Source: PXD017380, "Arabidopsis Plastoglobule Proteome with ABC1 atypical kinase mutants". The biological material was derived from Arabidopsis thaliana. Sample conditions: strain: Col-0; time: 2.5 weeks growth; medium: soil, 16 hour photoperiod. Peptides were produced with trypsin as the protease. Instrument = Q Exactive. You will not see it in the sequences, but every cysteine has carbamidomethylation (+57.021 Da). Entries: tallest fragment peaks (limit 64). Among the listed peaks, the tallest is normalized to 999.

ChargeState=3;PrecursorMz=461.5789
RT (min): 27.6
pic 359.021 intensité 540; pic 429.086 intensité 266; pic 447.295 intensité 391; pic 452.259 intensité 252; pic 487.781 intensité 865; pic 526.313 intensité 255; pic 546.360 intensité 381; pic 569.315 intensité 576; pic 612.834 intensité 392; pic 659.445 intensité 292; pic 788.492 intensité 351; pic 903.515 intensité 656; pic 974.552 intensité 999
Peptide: ASSYADELVKTAK - 99%
Modified residues: none | Precursor mass error: +4.3 ppm | Intensity explained: 83% | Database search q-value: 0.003 | Specificity: one end was not made by the enzyme
Assigned peaks: 447.30 y4, 546.36 y5 +V, 659.45 y6 +L, 788.49 y7 +E, 903.52 y8 +D, 452.26 y8++, 974.55 y9 +A, 487.78 y9++, 569.32 y10++ +Y, 612.83 y11++ +S